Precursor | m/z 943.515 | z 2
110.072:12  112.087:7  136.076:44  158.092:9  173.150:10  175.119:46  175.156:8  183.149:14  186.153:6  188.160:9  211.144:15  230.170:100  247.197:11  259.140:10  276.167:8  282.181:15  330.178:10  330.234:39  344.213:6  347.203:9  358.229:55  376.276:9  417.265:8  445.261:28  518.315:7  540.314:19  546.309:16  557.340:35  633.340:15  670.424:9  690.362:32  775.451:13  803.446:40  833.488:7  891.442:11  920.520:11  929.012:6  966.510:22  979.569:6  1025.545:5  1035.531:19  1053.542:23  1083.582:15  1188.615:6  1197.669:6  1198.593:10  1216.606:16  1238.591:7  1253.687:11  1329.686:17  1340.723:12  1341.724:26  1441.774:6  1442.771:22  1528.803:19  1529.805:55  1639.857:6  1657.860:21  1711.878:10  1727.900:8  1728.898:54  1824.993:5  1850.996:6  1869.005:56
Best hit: (tmt)-QSTSGIYSYLPLATR
Confidence: 0.99
Mods: a TMT 6/10/11-plex tag on the N-terminus
Elemental formula: C82[13C]4H137N20[15N]O26
Protein match: Proline--tRNA ligase (proS, Q99UK9)
Position in protein: 34-48
Taxon: Staphylococcus aureus
Precursor neutral mass: 1885.015 Da
Fragment assignments:
112.087 Imm-R-NH3
136.076 Imm-Y
158.092 y1-NH3
175.119 y1
183.149 LP-CO internal
211.144 LP internal
230.170 tag ion
259.140 y2-NH3
276.167 y2
282.181 PLA internal
330.178 y3-NH3
330.234 a1
347.203 y3
358.229 b1
417.265 a2
445.261 b2
518.315 a3
540.314 y5-NH3
546.309 b3
557.340 y5
633.340 b4
670.424 y6
690.362 b5
775.451 a6
803.446 b6
833.488 y7
920.520 y8
966.510 b7
1025.545 a8
1035.531 b8-H2O
1053.542 b8
1083.582 y9
1188.615 a9
1198.593 b9-H2O
1216.606 b9
1253.687 y11
1329.686 b10
1340.723 y12
1441.774 y13
1528.803 y14

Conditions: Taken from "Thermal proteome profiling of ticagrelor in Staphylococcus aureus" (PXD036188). Species sampled: Staphylococcus aureus. The sample: tmt mix: ticagrelor doses and temperatures (2D thermal proteome profiling). Proteins were cut into peptides with trypsin. Recorded on Q Exactive.